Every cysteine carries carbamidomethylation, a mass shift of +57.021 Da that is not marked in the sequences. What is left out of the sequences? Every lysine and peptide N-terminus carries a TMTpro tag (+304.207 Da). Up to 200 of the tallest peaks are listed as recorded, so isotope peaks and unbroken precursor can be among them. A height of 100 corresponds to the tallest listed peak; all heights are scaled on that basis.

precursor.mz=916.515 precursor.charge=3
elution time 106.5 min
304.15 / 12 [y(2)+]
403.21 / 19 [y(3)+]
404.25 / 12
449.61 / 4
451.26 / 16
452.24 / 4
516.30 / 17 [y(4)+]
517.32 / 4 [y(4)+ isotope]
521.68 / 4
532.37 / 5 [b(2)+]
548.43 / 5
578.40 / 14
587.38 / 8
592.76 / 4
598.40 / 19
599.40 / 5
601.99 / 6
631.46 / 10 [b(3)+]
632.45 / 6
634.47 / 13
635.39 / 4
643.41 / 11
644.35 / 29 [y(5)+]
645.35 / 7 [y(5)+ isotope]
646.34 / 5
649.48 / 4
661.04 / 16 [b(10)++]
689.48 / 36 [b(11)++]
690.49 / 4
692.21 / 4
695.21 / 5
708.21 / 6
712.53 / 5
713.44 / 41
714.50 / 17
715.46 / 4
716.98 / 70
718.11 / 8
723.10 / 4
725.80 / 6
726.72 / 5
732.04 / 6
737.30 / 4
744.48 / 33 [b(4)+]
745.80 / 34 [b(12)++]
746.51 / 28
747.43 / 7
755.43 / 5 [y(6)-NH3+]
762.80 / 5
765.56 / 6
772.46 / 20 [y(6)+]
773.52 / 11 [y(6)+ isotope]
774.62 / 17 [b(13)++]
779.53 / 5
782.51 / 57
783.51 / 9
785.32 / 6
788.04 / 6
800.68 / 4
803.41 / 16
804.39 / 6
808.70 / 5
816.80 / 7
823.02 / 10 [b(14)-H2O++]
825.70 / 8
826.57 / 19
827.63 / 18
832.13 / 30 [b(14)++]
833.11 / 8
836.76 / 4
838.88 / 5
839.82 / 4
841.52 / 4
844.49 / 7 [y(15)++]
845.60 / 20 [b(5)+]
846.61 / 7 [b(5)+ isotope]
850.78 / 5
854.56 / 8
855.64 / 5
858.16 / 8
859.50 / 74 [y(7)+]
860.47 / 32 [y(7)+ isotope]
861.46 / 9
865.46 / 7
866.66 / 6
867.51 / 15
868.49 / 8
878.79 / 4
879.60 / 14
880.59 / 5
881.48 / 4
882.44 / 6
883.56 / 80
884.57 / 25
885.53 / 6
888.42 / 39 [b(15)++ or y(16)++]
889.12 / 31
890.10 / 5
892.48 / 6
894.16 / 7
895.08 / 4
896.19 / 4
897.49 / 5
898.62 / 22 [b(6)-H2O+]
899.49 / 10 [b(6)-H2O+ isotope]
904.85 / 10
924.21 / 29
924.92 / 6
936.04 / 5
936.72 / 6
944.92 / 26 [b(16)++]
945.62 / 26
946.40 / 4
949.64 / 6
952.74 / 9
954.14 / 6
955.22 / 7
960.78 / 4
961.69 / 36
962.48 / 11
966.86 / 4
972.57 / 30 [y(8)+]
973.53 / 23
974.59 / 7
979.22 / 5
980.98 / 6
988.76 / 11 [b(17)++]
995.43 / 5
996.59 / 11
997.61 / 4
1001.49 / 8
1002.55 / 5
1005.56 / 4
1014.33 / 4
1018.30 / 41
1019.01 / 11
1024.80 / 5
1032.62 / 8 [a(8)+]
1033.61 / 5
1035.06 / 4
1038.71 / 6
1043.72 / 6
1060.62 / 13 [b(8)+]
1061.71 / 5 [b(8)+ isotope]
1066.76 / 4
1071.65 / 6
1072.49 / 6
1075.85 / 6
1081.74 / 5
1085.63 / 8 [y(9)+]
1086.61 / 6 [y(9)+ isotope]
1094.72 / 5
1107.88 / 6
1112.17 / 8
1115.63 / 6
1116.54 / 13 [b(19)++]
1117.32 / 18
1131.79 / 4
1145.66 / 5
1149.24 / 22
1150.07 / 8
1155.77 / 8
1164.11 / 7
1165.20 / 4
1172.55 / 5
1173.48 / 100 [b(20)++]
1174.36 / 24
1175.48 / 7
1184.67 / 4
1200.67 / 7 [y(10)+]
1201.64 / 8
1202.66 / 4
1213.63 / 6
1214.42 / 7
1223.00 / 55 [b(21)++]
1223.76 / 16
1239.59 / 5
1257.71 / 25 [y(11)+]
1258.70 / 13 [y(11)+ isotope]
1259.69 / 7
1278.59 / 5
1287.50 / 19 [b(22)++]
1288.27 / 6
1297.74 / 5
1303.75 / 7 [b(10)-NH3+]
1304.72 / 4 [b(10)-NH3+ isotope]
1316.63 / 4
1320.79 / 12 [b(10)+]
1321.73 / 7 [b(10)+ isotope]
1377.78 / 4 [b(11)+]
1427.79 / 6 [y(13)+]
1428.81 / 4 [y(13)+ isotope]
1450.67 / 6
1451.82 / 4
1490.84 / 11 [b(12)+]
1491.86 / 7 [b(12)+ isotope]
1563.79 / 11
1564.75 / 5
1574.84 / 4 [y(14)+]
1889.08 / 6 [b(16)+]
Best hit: VQVLTAGSLM[Oxidation]GLGDIISQQLVER
Match confidence: 0.99
Mods: oxidation on M10
Chemical formula: C113[13C]7H208N30[15N]2O38S
Calculated monoisotopic mass: 2746.5224 Da
Share of listed intensity explained: 39%
Cleavages seen: 19 of 22
Taxon: Homo sapiens
Precursor neutral mass: 2746.523 Da
Residues whose order the peaks leave open: V1-Q2, A6-S8

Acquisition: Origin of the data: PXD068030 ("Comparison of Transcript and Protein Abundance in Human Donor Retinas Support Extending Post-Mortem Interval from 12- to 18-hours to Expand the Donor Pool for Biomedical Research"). Sample: Homo sapiens. Protease: trypsin. Mass spectrometer: Orbitrap Eclipse. Fragmentation method: CID. The fragment scans are low resolution (about ±0.5 m/z).